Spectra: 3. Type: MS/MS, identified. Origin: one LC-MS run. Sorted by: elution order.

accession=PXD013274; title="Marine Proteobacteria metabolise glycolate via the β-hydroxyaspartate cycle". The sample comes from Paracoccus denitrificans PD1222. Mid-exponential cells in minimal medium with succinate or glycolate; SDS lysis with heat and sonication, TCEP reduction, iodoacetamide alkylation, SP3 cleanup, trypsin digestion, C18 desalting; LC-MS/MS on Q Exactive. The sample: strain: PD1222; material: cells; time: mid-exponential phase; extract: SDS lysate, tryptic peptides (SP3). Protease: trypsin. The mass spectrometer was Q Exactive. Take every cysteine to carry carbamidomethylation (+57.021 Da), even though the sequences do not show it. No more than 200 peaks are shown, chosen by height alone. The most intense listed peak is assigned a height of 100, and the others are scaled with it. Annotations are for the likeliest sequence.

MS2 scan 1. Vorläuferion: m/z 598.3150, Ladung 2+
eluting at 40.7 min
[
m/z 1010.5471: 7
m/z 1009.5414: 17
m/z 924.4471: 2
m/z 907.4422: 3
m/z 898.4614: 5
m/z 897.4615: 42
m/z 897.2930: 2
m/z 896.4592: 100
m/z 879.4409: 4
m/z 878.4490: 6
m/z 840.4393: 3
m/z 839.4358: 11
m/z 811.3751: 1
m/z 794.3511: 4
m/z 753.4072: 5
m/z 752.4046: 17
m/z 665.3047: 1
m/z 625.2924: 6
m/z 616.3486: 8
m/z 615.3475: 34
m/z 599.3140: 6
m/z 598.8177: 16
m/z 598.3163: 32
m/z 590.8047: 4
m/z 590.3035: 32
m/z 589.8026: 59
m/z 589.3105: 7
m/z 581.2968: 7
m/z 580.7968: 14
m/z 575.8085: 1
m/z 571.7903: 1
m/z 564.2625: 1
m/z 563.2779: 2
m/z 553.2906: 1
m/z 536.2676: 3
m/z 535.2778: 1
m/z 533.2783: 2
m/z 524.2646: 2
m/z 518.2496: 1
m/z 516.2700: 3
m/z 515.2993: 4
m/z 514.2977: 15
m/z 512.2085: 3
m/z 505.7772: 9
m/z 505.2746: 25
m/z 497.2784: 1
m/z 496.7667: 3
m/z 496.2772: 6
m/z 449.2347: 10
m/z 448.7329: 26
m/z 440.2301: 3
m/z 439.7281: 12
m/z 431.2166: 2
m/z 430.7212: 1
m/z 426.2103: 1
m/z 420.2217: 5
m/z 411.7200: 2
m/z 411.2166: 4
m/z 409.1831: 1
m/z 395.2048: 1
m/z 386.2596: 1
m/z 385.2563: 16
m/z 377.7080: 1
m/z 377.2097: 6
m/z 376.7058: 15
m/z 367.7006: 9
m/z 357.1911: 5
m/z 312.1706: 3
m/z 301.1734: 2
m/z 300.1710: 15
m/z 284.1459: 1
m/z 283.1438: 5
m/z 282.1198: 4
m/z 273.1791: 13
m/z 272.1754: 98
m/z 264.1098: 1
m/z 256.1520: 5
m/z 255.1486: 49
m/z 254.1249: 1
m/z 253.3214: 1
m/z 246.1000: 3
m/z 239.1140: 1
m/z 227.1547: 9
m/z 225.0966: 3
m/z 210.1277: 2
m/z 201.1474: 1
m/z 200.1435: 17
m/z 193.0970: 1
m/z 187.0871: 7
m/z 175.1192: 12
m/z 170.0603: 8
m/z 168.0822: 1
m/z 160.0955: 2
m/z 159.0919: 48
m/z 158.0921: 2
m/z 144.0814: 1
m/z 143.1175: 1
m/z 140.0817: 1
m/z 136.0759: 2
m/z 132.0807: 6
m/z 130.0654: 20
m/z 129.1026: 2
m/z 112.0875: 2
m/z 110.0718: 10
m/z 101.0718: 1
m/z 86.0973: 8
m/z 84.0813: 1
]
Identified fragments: 175.1192 = y1, 385.2563 = y3, 514.2977 = y4, 615.3475 = y5, 752.4046 = y6, 376.7058 = y6^2, 839.4358 = y7, 420.2217 = y7^2, 896.4592 = y8, 448.7329 = y8^2, 1009.5414 = y9, 505.2746 = y9^2, 300.1710 = b2, 357.1911 = b3, 811.3751 = b7, 158.0921 = y1-NH3, 255.1486 = y2-NH3, 367.7006 = y6-H2O^2, 411.2166 = y7-H2O^2, 878.4490 = y8-H2O, 439.7281 = y8-H2O^2, 496.7667 = y9-NH3^2, 426.2103 = b4-H2O, 563.2779 = b5-H2O, 589.3105 = precursor-H2O^2, 589.8026 = precursor-NH3^2, 598.3163 = precursor^2, 225.0966 = internal-SH, 239.1140 = internal-HT, 264.1098 = internal-GSH-H2O, 282.1198 = internal-GSH, 395.2048 = internal-LGSH, 86.0973 = immonium L/I, 110.0718 = immonium H, 112.0875 = immonium R-NH3, 159.0919 = immonium W, 160.0955 = immonium W M+1, 256.1520 = y2-NH3 M+1, 301.1734 = b2 M+1, 377.2097 = y6^2 M+1, 377.7080 = y6^2 M+2, 386.2596 = y3 M+1, 411.7200 = y7-H2O^2 M+1, 440.2301 = y8-H2O^2 M+1, 449.2347 = y8^2 M+1, 505.7772 = y9^2 M+1, 515.2993 = y4 M+1, 590.3035 = precursor-NH3^2 M+1, 590.8047 = precursor-NH3^2 M+2, 598.8177 = precursor^2 M+1, 599.3140 = precursor^2 M+2, 616.3486 = y5 M+1, 753.4072 = y6 M+1, 840.4393 = y7 M+1, 897.4615 = y8 M+1, 898.4614 = y8 M+2, 1010.5471 = y9 M+1
Top candidate: WLGSHTELPR - very strong

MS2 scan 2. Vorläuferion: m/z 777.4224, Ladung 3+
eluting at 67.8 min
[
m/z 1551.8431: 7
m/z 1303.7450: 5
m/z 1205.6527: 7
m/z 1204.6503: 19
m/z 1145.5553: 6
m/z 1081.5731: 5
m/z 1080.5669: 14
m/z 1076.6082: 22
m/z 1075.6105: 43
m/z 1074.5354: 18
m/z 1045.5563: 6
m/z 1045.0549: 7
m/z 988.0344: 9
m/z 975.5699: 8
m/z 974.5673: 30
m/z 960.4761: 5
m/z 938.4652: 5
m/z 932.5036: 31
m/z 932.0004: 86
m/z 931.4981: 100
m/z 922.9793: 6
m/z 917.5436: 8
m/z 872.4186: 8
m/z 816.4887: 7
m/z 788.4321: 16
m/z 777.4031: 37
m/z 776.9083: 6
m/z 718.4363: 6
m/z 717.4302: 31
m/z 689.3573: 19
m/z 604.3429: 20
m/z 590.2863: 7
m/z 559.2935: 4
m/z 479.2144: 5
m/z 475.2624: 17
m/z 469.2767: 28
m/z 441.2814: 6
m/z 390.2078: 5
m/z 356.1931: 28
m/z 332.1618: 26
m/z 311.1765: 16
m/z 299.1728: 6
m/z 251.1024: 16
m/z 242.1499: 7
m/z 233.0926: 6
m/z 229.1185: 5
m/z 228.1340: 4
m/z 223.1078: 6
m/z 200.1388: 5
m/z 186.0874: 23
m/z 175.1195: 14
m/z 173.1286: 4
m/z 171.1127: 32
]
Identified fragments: 175.1195 = y1, 475.2624 = y5, 590.2863 = y6, 689.3573 = y7, 788.4321 = y8, 960.4761 = y10, 1145.5553 = y12, 931.4981 = y19^2, 988.0344 = y20^2, 1045.0549 = y21^2, 171.1127 = b2, 242.1499 = b3, 356.1931 = b4, 469.2767 = b5, 922.9793 = y19-NH3^2, 441.2814 = a5, 186.0874 = internal-AN, 200.1388 = internal-NL-CO, 228.1340 = internal-NL, 299.1728 = internal-ANL, 932.0004 = y19^2 M+1, 932.5036 = y19^2 M+2, 1045.5563 = y21^2 M+1
Top candidate: AVANLPGRPPLVANGDVVDAASAR - very strong

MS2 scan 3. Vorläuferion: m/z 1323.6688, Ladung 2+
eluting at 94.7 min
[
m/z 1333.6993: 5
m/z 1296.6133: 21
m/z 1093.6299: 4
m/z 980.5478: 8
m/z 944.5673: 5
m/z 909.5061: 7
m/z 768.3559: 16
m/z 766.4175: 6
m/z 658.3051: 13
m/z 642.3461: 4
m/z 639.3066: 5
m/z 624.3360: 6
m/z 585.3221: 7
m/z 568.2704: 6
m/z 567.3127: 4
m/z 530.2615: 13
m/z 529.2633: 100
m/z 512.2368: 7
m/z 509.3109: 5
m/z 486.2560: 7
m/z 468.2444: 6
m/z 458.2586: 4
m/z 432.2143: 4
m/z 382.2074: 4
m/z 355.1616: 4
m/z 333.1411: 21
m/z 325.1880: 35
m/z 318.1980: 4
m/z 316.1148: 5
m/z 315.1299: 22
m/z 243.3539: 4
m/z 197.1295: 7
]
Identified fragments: 333.1411 = y3, 432.2143 = y4, 529.2633 = y5, 658.3051 = y6, 1296.6133 = y13, 486.2560 = b5, 585.3221 = b6, 642.3461 = b7, 909.5061 = b10, 980.5478 = b11, 1093.6299 = b12, 315.1299 = y3-H2O, 316.1148 = y3-NH3, 512.2368 = y5-NH3, 355.1616 = b4-H2O, 468.2444 = b5-H2O, 567.3127 = b6-H2O, 624.3360 = b7-H2O, 1333.6993 = b14-NH3, 458.2586 = a5, 197.1295 = internal-PV, 325.1880 = internal-PVQ, 382.2074 = internal-PVQG, 568.2704 = internal-PAEAAQ, 530.2615 = y5 M+1
Top candidate: AAETLVGPVAAIEQPAEAAQAEPVQGE - strong